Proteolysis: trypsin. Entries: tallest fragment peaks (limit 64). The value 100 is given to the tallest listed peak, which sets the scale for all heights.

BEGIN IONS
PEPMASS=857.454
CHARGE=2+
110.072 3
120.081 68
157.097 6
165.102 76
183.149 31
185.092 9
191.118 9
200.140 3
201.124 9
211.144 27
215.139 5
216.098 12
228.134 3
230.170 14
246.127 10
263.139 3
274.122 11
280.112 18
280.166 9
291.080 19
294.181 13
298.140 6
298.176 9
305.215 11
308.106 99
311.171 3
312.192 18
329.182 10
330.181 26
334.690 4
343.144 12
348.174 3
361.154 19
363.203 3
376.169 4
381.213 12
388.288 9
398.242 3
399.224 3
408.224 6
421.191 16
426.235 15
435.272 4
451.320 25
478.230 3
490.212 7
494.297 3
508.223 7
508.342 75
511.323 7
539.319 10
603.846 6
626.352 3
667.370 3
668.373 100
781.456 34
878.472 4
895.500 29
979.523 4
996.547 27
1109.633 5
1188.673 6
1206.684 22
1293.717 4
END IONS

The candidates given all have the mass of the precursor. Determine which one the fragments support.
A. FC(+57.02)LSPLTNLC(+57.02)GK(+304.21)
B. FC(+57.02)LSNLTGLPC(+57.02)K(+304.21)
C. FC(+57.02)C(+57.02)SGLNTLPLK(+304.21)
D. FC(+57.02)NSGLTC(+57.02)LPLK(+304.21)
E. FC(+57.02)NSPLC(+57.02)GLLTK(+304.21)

A; FC(+57.02)LSPLTNLC(+57.02)GK(+304.21). Ion types: b and y; matched: 13 for A, 7 for B, 2 for C, 2 for D and 2 for E.

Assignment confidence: high, 99%
Peak labels: y1 451.32, y2 508.34, y3 668.37, y4 781.46, y5 895.50, y6 996.55, y7 1109.63, y8 1206.68, y8²⁺ 603.85, y9 1293.72, b2 308.11, b3 421.19, b4 508.22, y5-NH3 878.47, y6-NH3 979.52, y8-H2O 1188.67, b4-H2O 490.21, a2 280.11, int(SP-CO) 157.10, int(PL-CO) 183.15, int(SP) 185.09, int(NL-CO) 200.14, int(LS) 201.12, int(PL) 211.14, int(LT) 215.14, int(TN) 216.10, int(NL) 228.13, int(C(+57.02)L-CO) 246.13, int(C(+57.02)L) 274.12, int(LSP-H2O) 280.17, int(PLT-H2O) 294.18, int(LSP) 298.18, int(LTN-H2O) 311.17, int(PLT) 312.19, int(LTN) 329.18, int(C(+57.02)LS-H2O) 343.14, int(C(+57.02)LS) 361.15, int(SPLT) 399.22, int(PLTN) 426.24, int(PLTNL) 539.32, immonium F 120.08, whole tag 305.22